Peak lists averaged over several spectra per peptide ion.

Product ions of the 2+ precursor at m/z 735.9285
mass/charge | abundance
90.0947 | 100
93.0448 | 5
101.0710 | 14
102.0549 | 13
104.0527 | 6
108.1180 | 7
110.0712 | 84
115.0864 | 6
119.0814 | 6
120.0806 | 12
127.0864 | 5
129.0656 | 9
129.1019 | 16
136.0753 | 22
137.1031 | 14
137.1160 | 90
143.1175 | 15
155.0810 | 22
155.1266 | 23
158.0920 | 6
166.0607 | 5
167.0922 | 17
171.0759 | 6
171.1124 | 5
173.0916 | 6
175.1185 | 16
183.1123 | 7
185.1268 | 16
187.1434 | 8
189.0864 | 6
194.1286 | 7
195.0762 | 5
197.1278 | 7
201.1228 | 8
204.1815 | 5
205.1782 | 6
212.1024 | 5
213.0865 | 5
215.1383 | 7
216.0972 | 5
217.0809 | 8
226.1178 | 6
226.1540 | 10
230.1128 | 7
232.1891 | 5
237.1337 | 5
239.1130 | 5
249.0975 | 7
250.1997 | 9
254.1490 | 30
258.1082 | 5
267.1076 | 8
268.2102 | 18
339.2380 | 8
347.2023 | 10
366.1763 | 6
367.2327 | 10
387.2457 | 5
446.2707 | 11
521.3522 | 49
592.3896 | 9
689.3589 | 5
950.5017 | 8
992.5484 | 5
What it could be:
#1 K[Label:13C(6)15N(2)]ITQGDDLAPGVLK[Label:13C(6)15N(2)] (prob. 0.90)
Modified residues: a heavy SILAC label on K1 and a heavy SILAC label on K14 | Theoretical neutral mass: 1469.8424 Da | Intensity explained: 26% | Bonds covered: 6 of 13 | Order not fixed by the main ion series: K1-I2, T3-Q4, G5-L8, P10-V12
Annotation: imm Q 101.0710, y1-18 137.1160, y1 155.1266, b2-18 232.1891, b2 250.1997, y2 268.2102, y5 521.3522, y6 592.3896, b9 950.5017, y10 992.5484

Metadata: This one is from Escherichia coli. The method of fragmentation was HCD.